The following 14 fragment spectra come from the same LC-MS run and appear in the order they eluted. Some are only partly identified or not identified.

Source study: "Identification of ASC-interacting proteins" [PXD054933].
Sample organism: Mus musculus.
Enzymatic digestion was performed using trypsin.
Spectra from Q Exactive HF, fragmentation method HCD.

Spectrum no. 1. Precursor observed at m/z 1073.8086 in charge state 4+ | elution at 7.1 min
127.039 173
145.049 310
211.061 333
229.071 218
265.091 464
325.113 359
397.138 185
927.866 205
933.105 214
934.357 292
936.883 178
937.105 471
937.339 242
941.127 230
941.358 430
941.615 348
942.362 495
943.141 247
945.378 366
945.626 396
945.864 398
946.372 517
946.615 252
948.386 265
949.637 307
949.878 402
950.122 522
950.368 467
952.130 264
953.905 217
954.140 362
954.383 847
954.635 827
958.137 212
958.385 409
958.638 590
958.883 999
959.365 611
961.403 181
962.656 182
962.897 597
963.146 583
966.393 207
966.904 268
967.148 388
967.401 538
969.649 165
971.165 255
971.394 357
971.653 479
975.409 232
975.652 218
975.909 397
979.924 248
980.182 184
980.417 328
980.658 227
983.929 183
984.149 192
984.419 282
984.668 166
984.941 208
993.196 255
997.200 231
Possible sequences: no peptide assigned
Precursor neutral mass: 4291.205 Da

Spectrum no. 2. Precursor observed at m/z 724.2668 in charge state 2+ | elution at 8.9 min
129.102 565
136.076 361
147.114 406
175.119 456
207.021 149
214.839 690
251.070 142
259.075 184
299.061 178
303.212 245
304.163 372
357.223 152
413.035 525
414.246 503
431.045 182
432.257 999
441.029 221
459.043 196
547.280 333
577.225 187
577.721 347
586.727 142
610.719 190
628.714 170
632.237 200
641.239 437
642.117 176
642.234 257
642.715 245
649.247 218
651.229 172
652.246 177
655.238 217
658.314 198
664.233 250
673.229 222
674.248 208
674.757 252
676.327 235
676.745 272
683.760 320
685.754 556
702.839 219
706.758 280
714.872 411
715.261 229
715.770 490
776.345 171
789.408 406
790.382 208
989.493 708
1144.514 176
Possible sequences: unidentified
Precursor neutral mass: 1446.519 Da

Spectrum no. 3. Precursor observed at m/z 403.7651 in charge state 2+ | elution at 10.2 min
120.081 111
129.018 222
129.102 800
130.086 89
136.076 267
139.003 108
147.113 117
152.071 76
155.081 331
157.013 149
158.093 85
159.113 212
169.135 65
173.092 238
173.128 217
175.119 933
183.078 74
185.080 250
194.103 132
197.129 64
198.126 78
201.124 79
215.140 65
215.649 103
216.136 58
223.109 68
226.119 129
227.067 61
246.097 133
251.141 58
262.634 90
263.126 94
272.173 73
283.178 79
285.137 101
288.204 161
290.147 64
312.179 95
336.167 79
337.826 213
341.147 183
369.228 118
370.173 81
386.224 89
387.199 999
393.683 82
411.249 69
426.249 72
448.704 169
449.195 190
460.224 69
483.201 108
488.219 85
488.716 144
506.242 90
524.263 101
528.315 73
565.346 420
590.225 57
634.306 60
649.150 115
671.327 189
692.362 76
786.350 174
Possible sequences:
* KIPVPPR - toss-up, 60%
Precursor neutral mass: 805.516 Da
Peaks accounted for: 158.093 is y1-NH3+, 175.119 is y1+, 272.173 is y2+, 283.178 is y5++, 369.228 is y3+, 565.346 is y5+

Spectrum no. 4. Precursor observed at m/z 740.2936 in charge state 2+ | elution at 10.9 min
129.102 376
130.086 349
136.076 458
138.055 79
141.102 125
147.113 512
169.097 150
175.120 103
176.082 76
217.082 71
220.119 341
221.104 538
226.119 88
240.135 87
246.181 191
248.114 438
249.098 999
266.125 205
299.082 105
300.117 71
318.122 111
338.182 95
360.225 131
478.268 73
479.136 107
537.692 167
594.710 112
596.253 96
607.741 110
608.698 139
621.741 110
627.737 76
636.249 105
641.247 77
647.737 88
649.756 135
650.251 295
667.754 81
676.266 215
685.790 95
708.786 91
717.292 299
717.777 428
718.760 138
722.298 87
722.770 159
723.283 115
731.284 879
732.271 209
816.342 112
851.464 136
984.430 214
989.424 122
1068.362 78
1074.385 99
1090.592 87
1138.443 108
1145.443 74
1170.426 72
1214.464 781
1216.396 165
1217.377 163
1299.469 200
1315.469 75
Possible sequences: not identified
Precursor neutral mass: 1478.573 Da

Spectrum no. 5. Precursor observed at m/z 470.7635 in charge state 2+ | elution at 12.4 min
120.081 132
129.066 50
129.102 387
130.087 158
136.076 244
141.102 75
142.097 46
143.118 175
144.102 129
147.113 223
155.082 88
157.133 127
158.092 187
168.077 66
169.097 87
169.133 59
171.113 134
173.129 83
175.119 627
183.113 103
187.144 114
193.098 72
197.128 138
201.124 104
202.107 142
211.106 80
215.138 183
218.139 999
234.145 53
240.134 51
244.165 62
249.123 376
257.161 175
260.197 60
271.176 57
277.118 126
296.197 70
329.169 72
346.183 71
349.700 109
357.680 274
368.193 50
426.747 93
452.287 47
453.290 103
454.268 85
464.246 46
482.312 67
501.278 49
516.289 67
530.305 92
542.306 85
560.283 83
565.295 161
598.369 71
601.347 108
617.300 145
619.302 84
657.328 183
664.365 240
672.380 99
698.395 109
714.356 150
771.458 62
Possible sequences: none found
Precursor neutral mass: 939.512 Da

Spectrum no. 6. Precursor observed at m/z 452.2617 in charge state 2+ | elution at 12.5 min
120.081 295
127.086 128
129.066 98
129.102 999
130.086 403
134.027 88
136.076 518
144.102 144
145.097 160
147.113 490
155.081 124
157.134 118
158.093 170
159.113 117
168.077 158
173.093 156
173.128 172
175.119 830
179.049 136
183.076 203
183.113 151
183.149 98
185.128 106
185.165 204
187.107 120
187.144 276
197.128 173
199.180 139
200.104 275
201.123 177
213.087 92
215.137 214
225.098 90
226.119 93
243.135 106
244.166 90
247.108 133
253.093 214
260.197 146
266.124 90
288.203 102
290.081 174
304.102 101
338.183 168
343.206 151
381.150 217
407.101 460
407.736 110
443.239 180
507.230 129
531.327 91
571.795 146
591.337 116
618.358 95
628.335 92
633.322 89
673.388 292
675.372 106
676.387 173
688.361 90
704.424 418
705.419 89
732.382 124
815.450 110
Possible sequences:
* AQLETTLK - likely, 65%
Precursor neutral mass: 902.509 Da
Peaks accounted for: 129.102 is y1-H2O+, 130.086 is y1-NH3+, 147.113 is y1+, 183.076 is b2-NH3+, 200.104 is b2+, 260.197 is y2+, 407.736 is y7-H2O++, 591.337 is y5+, 704.424 is y6+, 815.450 is y7-NH3+

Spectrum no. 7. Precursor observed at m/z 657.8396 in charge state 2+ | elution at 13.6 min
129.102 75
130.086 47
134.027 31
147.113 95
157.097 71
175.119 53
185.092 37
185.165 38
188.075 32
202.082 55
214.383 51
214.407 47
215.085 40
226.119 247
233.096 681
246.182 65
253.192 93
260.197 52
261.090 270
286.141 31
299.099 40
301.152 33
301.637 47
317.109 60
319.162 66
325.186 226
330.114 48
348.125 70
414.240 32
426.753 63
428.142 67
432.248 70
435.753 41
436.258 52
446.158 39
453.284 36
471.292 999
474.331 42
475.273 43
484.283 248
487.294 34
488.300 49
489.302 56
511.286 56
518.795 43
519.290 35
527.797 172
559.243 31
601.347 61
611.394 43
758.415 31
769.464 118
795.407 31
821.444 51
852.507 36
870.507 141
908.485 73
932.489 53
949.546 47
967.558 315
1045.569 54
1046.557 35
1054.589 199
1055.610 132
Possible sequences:
* C[+58.0055]VSPTGTHTLLK - very likely, 90%
Protein match: Progranulin (Grn, P28798)
Precursor neutral mass: 1313.665 Da
Peaks accounted for: 129.102 is y1-H2O+, 130.086 is y1-NH3+, 134.027 is a1+, 147.113 is y1+, 157.097 is internal SP-CO, 185.092 is internal SP, 233.096 is a2+, 260.197 is y2+, 261.090 is b2+, 286.141 is internal SPT, 330.114 is b3-H2O+, 348.125 is b3+, 426.753 is y8-H2O++, 435.753 is y8++, 474.331 is y4+, 475.273 is y9-H2O++, 484.283 is y9++, 518.795 is y10-H2O++, 519.290 is y10-NH3++, 527.797 is y10++, 611.394 is y5+, 769.464 is y7+, 870.507 is y8+, 949.546 is y9-H2O+, 967.558 is y9+, 1054.589 is y10+

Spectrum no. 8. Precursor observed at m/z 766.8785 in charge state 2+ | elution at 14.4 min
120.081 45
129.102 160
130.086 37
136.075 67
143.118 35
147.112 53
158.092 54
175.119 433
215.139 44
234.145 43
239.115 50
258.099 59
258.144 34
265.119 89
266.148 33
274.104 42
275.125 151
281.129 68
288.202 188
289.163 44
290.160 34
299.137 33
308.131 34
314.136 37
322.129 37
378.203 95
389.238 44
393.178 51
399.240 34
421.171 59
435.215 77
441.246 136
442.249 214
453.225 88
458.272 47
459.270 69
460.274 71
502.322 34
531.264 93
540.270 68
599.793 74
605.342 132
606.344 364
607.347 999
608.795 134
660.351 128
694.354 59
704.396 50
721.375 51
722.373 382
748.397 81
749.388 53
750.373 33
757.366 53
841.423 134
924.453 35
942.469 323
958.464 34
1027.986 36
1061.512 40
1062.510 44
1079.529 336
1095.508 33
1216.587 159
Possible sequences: not identified
Precursor neutral mass: 1531.742 Da

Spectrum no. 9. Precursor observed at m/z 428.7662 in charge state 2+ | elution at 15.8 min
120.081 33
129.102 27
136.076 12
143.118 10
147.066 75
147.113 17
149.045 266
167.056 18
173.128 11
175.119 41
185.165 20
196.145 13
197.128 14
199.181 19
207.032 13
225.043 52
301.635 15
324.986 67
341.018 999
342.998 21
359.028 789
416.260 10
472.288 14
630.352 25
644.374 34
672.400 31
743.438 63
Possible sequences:
* LVLDQLR - likely, 70%
Precursor neutral mass: 855.518 Da
Peaks accounted for: 175.119 is y1+, 185.165 is a2+, 416.260 is y3+, 644.374 is y5+, 743.438 is y6+

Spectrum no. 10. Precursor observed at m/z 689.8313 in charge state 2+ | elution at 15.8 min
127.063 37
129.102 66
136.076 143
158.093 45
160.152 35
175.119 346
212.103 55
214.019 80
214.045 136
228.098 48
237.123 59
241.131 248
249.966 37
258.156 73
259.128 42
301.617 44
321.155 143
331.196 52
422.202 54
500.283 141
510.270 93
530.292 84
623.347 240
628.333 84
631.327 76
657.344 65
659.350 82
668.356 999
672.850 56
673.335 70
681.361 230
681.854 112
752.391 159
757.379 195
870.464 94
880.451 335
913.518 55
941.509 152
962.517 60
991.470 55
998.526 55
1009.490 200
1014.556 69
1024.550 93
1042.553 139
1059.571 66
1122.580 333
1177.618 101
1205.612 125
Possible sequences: no confident match
Precursor neutral mass: 1377.648 Da
Some peaks fit a peptide that may have been co-isolated: TRLEQEIATYR (2+), giving 175.119 is y1+, 258.156 is b2+, 500.283 is b4+, 510.270 is y4+, 623.347 is y5+, 752.391 is y6+, 757.379 is b6+, 870.464 is b7+, 880.451 is y7+, 941.509 is b8+, 1009.490 is y8+, 1042.553 is b9+, 1122.580 is y9+, 1205.612 is b10+

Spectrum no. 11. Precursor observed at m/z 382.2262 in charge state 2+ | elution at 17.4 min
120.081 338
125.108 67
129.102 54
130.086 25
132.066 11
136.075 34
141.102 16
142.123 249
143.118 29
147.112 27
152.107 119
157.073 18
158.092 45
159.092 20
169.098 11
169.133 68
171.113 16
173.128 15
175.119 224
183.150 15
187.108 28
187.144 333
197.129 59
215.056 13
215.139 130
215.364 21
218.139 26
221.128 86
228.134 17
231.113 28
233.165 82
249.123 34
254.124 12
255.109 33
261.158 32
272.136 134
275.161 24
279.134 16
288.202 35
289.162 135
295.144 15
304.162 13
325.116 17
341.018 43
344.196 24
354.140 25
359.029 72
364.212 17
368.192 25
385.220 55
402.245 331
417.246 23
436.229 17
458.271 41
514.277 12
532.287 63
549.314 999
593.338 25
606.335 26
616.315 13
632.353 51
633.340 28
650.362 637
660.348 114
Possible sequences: no peptide assigned
Precursor neutral mass: 762.438 Da

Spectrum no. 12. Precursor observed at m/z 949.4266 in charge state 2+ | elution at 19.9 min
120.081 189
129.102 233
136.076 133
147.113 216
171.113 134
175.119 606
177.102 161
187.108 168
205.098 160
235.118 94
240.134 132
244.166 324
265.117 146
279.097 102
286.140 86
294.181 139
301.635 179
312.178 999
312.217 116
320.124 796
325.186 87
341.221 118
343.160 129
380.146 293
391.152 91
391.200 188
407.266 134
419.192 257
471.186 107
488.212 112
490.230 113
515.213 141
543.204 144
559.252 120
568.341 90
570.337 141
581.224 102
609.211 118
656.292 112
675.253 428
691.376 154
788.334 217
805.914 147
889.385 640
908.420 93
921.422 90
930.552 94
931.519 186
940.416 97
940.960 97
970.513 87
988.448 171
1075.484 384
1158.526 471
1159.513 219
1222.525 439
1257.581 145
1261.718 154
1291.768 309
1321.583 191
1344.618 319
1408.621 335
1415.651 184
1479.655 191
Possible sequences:
* GFDVASVM[+15.9949]SVTLSC[+58.0055]DHR - very likely, 90%
Protein match: Dihydrolipoyllysine-residue acetyltransferase component of pyruvate dehydrogenase complex, mitochondrial (Dlat, Q8BMF4)
Precursor neutral mass: 1896.839 Da
Peaks accounted for: 120.081 is Imm-F, 171.113 is internal VA, 175.119 is y1+, 177.102 is a2+, 187.108 is internal SV, 205.098 is b2+, 286.140 is internal DVA, 312.178 is y2+, 320.124 is b3+, 391.200 is a4+, 419.192 is b4+, 490.230 is b5+, 559.252 is b6-H2O+, 675.253 is y5+, 788.334 is y6+, 889.385 is y7+, 940.416 is precursor-H2O++, 988.448 is y8+, 1075.484 is y9+, 1158.526 is y10-CH4SO+, 1222.525 is y10+, 1321.583 is y11+, 1344.618 is y12-CH4SO+, 1408.621 is y12+, 1415.651 is y13-CH4SO+, 1479.655 is y13+

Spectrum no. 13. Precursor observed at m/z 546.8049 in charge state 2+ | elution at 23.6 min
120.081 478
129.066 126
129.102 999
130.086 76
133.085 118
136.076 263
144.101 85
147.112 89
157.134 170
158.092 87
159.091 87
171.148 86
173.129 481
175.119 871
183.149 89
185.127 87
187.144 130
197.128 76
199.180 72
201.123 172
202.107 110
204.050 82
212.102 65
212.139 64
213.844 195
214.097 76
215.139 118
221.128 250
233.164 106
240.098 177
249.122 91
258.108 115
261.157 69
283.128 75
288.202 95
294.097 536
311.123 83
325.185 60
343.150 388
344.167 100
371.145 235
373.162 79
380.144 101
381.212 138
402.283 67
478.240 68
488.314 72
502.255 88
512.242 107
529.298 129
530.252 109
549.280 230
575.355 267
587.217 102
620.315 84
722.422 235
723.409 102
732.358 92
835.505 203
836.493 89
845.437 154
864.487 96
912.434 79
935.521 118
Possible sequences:
* EQLFSSLLR - very likely, 90%
Formula: C49H81N13O15
Protein match: Antigen peptide transporter 2 (Tap2, P36371)
Precursor neutral mass: 1091.595 Da
Peaks accounted for: 120.081 is Imm-F, 158.092 is y1-NH3+, 175.119 is y1+, 240.098 is b2-H2O+, 258.108 is b2+, 288.202 is y2+, 488.314 is y4+, 575.355 is y5+, 722.422 is y6+, 835.505 is y7+

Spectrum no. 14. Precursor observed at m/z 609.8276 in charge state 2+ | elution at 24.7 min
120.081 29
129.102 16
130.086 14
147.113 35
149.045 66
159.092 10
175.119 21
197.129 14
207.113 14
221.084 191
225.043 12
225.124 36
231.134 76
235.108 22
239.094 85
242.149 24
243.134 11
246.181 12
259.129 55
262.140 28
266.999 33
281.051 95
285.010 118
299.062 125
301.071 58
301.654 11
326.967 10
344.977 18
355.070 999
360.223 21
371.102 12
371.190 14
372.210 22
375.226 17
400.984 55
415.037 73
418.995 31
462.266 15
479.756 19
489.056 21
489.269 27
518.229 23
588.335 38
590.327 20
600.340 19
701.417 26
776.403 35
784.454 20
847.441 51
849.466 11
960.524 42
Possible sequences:
* (+42.01)-SLQM(+15.99)IVENVK - very likely, 90%
Formula: C52H91N13O18S
Protein match: Katanin p60 ATPase-containing subunit A1 (Katna1, Q9WV86)
Precursor neutral mass: 1217.641 Da
Peaks accounted for: 129.102 is y1-H2O+, 130.086 is y1-NH3+, 147.113 is y1+, 225.124 is b2-H2O+, 243.134 is b2+, 246.181 is y2+, 360.223 is y3+, 371.190 is b3+, 479.756 is y8-H2O++, 489.269 is y4+, 518.229 is b4+, 588.335 is y5+, 701.417 is y6+, 784.454 is y7-CH4SO+